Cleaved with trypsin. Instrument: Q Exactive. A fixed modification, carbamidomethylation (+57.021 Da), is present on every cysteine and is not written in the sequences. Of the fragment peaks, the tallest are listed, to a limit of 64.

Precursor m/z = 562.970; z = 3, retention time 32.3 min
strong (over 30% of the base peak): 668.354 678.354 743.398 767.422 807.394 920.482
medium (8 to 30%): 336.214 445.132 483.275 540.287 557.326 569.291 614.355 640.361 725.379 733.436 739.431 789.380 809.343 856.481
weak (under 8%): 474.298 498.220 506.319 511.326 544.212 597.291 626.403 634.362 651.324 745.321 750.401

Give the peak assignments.
474.298 -> y(4) | 678.354 -> y(6) +GM(ox) | 807.394 -> y(7) +E | 920.482 -> y(8) +I | 483.275 -> b(4) | 668.354 -> b(6) +GQ | 767.422 -> b(7) +V | 614.355 -> y(6)-64 | 743.398 -> y(7)-64 | 789.380 -> y(7)-18 | 856.481 -> y(8)-64 | 651.324 -> b(6)-17 | 750.401 -> b(7)-17 | 640.361 -> a(6) | 739.431 -> a(7)

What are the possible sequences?
- HVVFGQVIEGM(ox)EVVK [confident, 99%]

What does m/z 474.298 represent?
At m/z 474.298 the ion is y(4), which denotes the last 4 residues (EVVK), charge 1+.

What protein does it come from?
Photosynthetic NDH subunit of lumenal location 5, chloroplastic (PNSL5, Q9ASS6), residues 215 to 229.

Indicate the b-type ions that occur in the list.
b4, b6 and b7.